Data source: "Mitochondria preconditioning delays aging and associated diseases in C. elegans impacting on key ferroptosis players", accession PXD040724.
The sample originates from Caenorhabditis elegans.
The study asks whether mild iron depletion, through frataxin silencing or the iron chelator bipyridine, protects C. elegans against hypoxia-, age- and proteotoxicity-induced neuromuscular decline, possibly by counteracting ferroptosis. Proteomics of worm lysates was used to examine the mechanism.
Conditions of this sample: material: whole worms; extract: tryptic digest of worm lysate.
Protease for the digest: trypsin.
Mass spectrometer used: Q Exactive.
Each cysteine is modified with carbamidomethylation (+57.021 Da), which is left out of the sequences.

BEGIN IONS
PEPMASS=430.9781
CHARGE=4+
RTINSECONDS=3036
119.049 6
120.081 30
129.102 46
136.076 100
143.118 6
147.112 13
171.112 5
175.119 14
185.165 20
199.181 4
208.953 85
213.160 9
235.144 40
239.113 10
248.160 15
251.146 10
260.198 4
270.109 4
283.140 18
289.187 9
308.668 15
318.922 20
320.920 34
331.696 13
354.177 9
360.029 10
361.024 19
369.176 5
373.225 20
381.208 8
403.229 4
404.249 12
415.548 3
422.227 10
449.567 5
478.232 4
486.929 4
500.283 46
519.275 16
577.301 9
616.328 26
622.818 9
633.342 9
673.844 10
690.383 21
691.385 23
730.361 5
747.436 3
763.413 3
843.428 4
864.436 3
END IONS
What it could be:
1. YVITHDKTFPDGVTK (prob. 0.99)
PTMs: none; Elemental formula: C79H121N19O24; Monoisotopic mass: 1719.8832 Da; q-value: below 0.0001; From protein: Small ribosomal subunit protein eS6 (rps-6, Q9NEN6); Taxon: Caenorhabditis elegans; Precursor neutral mass: 1719.883 Da
Ions assigned: immonium Y at 136.076 | y(1)-H2O at 129.102 | a(2) at 235.144 | immonium F at 120.081 | y(6) at 616.328 | y(5) at 519.275 | y(2) at 248.160 | y(6)(2+) at 308.668 | y(1) at 147.112 | y(4) at 404.249 | y(11)(2+) at 622.818 | internal PDGV at 369.176 | internal PDG at 270.109 | y(13)(3+) at 486.929 | y(8) at 864.436 | y(11)(3+) at 415.548